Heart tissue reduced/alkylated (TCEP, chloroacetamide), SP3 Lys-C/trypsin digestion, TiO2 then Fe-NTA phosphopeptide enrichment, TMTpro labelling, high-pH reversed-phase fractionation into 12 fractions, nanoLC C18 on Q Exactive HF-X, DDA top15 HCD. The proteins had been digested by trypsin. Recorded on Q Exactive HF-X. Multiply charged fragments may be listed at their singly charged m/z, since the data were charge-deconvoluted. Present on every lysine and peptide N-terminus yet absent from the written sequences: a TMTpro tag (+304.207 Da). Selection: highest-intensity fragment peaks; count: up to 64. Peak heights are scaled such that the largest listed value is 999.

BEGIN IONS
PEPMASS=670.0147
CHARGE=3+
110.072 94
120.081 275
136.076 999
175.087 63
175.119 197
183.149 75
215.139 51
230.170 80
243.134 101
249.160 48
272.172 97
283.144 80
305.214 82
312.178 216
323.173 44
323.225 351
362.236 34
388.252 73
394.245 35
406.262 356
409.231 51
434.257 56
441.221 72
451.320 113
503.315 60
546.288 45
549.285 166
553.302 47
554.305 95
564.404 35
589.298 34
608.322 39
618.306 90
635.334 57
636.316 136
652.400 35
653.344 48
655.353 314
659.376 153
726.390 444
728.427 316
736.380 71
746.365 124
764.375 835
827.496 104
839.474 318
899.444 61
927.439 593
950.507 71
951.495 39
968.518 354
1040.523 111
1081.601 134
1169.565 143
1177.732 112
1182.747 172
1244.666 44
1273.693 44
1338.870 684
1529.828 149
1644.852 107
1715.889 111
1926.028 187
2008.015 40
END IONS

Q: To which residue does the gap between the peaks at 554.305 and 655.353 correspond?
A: The interval measures 101.048 and matches threonine (T), residue mass 101.048.

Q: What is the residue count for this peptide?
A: 14 amino acid residues.

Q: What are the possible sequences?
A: EDSQYLELATLEHR - 0.99

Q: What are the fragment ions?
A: 136.076 [imm(Y)], 764.375 [b4], 927.439 [b5], 726.390 [y6], 406.262 [a1], 968.518 [y8], 839.474 [y7], 655.353 [y5], 312.178 [y2], 175.119 [y1], 549.285 [b2], 1169.565 [b7], 636.316 [b3], 1081.601 [y9], 746.365 [b4-H2O], 1040.523 [b6], 243.134 [internal-LE], 554.305 [y4], 110.072 [imm(H)], 618.306 [b3-H2O], 305.214 [intact tag], 441.221 [y3], 736.380 [a4], 950.507 [y8-H2O], 899.444 [a5], 434.257 [b1], 215.139 [internal-TL], 1244.666 [y10], 608.322 [a3], 951.495 [y8-NH3]